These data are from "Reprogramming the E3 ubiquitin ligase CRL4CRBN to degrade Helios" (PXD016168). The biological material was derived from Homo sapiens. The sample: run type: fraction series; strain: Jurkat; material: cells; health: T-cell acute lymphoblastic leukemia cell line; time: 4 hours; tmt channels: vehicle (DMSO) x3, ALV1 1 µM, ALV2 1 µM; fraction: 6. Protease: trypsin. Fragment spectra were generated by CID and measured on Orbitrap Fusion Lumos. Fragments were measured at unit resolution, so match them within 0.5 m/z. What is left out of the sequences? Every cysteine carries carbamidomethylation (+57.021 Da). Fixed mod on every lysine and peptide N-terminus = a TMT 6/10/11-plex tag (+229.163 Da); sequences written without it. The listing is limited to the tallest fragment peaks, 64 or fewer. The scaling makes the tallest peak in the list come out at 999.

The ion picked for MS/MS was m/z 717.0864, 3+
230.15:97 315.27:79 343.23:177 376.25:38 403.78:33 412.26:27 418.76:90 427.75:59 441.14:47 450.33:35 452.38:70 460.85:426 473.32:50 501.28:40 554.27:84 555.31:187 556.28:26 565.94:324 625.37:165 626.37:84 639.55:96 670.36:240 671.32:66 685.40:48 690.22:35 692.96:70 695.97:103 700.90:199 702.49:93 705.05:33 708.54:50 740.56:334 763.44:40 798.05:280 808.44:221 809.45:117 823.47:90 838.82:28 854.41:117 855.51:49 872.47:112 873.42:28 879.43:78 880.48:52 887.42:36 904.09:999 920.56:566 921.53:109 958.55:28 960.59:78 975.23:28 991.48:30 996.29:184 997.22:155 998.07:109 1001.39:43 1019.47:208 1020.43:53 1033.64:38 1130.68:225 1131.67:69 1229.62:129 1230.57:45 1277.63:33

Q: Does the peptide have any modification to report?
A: Nope.

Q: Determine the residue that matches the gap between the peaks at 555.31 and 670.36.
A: The gap amounts to 115.05; the matching residue is aspartate (D) at residue mass 115.03.

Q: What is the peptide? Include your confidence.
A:
1. LPDDTTFPLPPPRPK (99%)

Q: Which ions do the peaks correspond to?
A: y1 at 376.25, y2 at 473.32, y5 at 823.47, y6 at 920.56, y6²⁺ at 460.85, y7 at 1033.64, y8 at 1130.68, y8²⁺ at 565.94, y9 at 1277.63, y9²⁺ at 639.55, y11²⁺ at 740.56, y12²⁺ at 798.05, y14²⁺ at 904.09, b1 at 343.23, b3 at 555.31, b4 at 670.36, b6 at 872.47, b7 at 1019.47, b9 at 1229.62, b14²⁺ at 887.42, y4-H2O at 708.54, b6-H2O at 854.41, b7-H2O²⁺ at 501.28, b3 13C at 556.28, b4 13C at 671.32, b6 13C at 873.42, y6 13C at 921.53, b7 13C at 1020.43, y8 13C at 1131.67, b9 13C at 1230.57

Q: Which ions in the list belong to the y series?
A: y1, y2, y5, y6, y7, y8, y9, y11, y12 and y14.

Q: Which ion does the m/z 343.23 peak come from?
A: What appears at m/z 343.23 is b1, namely the first residue (L), charge 1+.